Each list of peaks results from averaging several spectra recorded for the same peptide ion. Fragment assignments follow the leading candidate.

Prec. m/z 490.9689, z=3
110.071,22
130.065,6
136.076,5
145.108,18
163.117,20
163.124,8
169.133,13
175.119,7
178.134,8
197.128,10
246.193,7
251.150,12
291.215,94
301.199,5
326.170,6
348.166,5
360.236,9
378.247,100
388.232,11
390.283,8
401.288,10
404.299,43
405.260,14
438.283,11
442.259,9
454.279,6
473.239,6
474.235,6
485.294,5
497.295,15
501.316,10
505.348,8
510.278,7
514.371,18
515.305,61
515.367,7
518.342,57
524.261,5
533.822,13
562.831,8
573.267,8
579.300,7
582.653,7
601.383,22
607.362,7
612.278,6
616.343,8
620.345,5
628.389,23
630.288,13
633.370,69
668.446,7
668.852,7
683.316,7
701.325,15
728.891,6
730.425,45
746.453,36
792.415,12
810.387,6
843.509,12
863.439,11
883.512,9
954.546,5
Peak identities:
- 291.215: y1
- 378.247: y2
- 515.305: y3
- 628.389: y4
- 485.294: y7^2
- 533.822: y8^2
- 607.362: y9^2
- 405.260: b2
- 601.383: b4
- 730.425: b5
- 843.509: b6
- 360.236: y2-H2O
- 497.295: y3-H2O
- 169.133: PV-CO internal
- 197.128: PV internal
- 251.150: LH internal
- 326.170: PVE internal
- 473.239: FPVE internal
- 110.071: imm. H
- 145.108: tag ion
Peptide: (itraq4)-IFPVEILHSK(itraq4) - very high, 99%
PTMs: an iTRAQ 4-plex tag on the N-terminus and an iTRAQ 4-plex tag on K10
Residues whose order the peaks leave open: none

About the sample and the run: The origin of the sample is Plasmodium falciparum. For these spectra the fragmentation method was HCD.